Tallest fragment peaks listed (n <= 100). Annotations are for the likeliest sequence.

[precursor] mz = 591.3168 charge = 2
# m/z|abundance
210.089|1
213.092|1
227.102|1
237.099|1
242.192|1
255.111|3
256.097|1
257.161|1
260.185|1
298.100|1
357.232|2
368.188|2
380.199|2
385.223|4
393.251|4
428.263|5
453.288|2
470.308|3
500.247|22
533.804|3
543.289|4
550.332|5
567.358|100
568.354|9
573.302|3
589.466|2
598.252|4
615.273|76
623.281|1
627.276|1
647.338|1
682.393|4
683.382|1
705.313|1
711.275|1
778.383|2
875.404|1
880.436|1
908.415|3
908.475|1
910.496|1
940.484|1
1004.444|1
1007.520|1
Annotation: {"y4": 470.31, "y5 +P": 567.36, "y6 +D": 682.39, "y8 +LD": 910.50, "y9++ +R": 533.80, "b3 +DRL": 385.22, "b4 +D": 500.25, "b5 +D": 615.27, "b9": 1007.52, "y2-NH3": 257.16, "y4-NH3": 453.29, "y5-NH3": 550.33, "b2-NH3": 255.11, "b3-NH3": 368.19, "b5-NH3": 598.25, "a3": 357.23, "int. PPVV": 393.25}
Top hit: DRLDDPPVVR (confidence 0.99)
Matched intensity: 82%; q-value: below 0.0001; Source protein: Ig-like domain-containing protein (LOC110520565, A0A8K9V1L5); Organism: Oncorhynchus mykiss

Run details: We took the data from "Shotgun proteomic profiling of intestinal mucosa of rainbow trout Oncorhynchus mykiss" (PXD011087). The sample analysed here came from Oncorhynchus mykiss. Sample conditions: material: posterior intestinal mucosa; treatment: Yersinia ruckeri biotype 2 (A7959-11) bath exposure; time: 3 days post exposure; extract: FASP tryptic digest. The proteins underwent trypsin digestion. Measured on TripleTOF 5600.